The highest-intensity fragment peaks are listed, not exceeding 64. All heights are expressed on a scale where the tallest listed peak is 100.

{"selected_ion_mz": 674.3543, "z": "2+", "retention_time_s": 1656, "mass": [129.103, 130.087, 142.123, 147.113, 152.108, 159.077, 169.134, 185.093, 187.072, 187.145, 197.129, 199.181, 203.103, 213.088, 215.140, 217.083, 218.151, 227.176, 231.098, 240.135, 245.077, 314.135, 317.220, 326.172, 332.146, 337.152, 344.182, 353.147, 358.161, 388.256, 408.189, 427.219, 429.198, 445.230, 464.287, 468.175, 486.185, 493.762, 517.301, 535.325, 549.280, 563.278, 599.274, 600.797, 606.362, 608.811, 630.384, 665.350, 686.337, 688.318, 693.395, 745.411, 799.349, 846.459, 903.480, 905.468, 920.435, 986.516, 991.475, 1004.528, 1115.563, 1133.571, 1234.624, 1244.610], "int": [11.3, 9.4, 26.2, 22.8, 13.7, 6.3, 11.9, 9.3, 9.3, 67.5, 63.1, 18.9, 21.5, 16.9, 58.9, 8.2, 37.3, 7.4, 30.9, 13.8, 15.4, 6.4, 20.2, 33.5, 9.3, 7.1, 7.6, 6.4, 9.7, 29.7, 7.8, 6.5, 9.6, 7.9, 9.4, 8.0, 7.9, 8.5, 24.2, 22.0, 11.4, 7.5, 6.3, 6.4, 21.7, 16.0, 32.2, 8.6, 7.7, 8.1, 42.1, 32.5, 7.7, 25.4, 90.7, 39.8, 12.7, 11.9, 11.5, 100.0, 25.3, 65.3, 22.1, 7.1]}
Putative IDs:
#1 LTETGTDLEAVAK (prob. 99%)
Formula: C57H98N14O23
Mass error: +0.8 ppm
Share of listed intensity explained: 71%
Source protein: eIF5-mimic protein 2 (BZW1, Q7L1Q6)
Protein positions: 40-52
Protein's organism: Homo sapiens
Stretches of unproven order: none
Matched peaks: 129.103 [y1-H2O+] | 130.087 [y1-NH3+] | 147.113 [y1+] | 159.077 [internal-TG] | 187.145 [a2+] | 197.129 [b2-H2O+] | 203.103 [internal-TE-CO] | 213.088 [internal-TE-H2O] | 215.140 [b2+] | 217.083 [internal-TD] | 218.151 [y2+] | 231.098 [internal-TE] | 314.135 [internal-TET-H2O] | 317.220 [y3+] | 326.172 [b3-H2O+] | 332.146 [internal-TET] | 344.182 [b3+] | 358.161 [internal-DLE] | 388.256 [y4+] | 427.219 [b4-H2O+] | 429.198 [internal-DLEA] | 445.230 [b4+] | 493.762 [y10-H2O++] | 517.301 [y5+] | 608.811 [y12-H2O++] | 630.384 [y6+] | 665.350 [p-H2O++] | 745.411 [y7+] | 846.459 [y8+] | 903.480 [y9+] | 986.516 [y10-H2O+] | 1004.528 [y10+] | 1115.563 [y11-H2O+] | 1133.571 [y11+] | 1234.624 [y12+]

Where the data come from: The sample comes from Homo sapiens. Precursor fragmentation: HCD.